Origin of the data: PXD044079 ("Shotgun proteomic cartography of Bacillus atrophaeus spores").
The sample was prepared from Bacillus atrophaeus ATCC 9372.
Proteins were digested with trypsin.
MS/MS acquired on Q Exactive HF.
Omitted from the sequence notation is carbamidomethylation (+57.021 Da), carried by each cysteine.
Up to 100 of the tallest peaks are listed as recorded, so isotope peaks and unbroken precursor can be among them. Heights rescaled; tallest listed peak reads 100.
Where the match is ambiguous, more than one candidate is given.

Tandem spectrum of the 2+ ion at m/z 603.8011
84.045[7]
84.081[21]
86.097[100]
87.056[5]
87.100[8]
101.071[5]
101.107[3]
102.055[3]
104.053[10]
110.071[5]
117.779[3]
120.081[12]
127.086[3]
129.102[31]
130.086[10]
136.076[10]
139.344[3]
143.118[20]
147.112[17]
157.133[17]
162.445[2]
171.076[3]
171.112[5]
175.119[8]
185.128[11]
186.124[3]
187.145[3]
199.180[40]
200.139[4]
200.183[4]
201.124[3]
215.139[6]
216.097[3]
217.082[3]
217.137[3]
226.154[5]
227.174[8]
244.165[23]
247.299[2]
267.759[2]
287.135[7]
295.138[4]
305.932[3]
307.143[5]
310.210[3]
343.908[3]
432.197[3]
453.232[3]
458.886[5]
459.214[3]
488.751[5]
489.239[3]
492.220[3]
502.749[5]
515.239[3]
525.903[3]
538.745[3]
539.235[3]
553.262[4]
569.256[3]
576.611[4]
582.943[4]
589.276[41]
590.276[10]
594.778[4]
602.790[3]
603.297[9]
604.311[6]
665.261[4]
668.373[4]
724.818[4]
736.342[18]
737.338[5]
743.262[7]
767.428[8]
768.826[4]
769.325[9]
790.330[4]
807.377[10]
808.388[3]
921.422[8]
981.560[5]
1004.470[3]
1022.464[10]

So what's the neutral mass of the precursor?
1205.588 Da, i.e. (m/z − 1.00728) × 2.

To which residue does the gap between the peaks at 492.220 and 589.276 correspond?
Peak-to-peak difference 97.056; matches proline (P), residue mass 97.053.

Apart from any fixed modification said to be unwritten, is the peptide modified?
The answer is no.

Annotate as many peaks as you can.
84.045  Imm-E-H2O
86.097  Imm-L/I
87.056  Imm-N
87.100  Imm-L/I+i
102.055  Imm-E
104.053  Imm-M
120.081  Imm-F
157.133  a2
175.119  y1
185.128  b2
187.145  int. LT-CO
215.139  int. LT
216.097  int. TN
287.135  y2-NH3
295.138  y5^2
492.220  y4
589.276  y5
590.276  y5+i
736.342  y6
807.377  y7
808.388  y7+i
921.422  y8
1004.470  y9-H2O
1022.464  y9

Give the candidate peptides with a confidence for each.
ALTNAFPGMER - very strong, 99%

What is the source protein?
Monooxygenase (Cytochrome P450) (BATR1942_03755, A0ABM5LVC3), residues 365 to 375.

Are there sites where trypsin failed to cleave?
It has none.

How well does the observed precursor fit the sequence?
The calculated m/z is 603.8004, so the error is +1.1 ppm.

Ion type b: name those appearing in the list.
b2.